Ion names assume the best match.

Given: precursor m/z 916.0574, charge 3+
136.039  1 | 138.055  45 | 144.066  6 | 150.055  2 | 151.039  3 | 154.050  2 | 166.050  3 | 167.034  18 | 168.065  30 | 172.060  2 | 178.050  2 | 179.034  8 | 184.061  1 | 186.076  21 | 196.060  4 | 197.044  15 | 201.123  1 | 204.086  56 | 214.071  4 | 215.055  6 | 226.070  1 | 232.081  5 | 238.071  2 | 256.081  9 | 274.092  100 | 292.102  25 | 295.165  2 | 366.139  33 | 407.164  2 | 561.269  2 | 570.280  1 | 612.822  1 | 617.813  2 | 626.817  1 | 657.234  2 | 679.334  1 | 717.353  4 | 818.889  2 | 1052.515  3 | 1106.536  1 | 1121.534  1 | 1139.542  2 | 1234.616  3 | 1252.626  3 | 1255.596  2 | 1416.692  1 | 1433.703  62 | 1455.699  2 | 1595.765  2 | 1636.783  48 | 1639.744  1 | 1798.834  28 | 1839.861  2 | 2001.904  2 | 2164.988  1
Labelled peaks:
138.055	oxonium HexNAc fragment
144.066	oxonium HexNAc fragment
168.065	oxonium HexNAc-2H2O
186.076	oxonium HexNAc-H2O
201.123	int(SL)
204.086	oxonium HexNAc
274.092	oxonium NeuAc-H2O
292.102	oxonium NeuAc
295.165	y2
366.139	oxonium HexHexNAc
561.269	b12-H2O++
570.280	b12++
617.813	y12++
626.817	b13++
657.234	oxonium HexHexNAcNeuAc
679.334	y6
717.353	Y0++
818.889	Y1++
1052.515	b11
1106.536	y10
1121.534	b12-H2O
1139.542	b12
1234.616	y12
1252.626	b13
1433.703	Y0
1636.783	Y1
Likeliest peptide: AQGAPRSSPAESLY plus O-linked sugar of composition HexNAc2Hex2NeuAc2 (+1312.455 Da), site not determined, fairly confident

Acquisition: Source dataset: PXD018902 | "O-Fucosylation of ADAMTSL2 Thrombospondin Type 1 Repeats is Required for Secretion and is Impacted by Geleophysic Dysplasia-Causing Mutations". The sample was prepared from Mus musculus. Recorded for this sample: strain: HEK293T (expression host); material: purified recombinant ADAMTSL2-Myc-6xHis protein. Digestion protease: chymotrypsin. Precursors were fragmented using HCD; instrument: Q Exactive.